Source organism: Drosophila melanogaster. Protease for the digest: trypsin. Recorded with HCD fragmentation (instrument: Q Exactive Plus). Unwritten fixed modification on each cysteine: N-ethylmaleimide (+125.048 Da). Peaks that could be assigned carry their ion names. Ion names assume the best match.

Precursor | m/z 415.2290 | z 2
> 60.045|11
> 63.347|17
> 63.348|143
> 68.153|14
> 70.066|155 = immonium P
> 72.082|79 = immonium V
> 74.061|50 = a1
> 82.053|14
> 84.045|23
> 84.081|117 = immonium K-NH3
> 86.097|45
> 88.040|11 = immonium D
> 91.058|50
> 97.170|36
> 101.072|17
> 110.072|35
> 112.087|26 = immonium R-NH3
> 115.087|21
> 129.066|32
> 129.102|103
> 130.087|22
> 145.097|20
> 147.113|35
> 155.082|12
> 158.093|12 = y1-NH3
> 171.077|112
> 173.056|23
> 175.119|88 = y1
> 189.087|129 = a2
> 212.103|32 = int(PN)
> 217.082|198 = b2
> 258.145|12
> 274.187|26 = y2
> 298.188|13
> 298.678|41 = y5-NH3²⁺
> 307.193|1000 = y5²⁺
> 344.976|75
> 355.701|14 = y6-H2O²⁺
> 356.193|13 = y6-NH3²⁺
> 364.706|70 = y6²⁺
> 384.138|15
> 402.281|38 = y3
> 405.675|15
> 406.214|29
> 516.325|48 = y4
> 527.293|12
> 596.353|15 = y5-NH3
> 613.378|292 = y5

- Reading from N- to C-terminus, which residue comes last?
  R, arginine.

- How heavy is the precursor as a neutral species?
  Taking the proton mass 1.00728 off the m/z and then multiplying by 2 gives 828.443 Da.

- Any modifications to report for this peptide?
  No, none to report.

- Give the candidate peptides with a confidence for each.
  TDPNKVR (0.99)

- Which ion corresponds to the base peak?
  m/z 307.193: y5²⁺, the last 5 residues (PNKVR), charge 2+.

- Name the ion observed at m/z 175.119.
  That's y1 at m/z 175.119, in other words the last residue (R), charge 1+.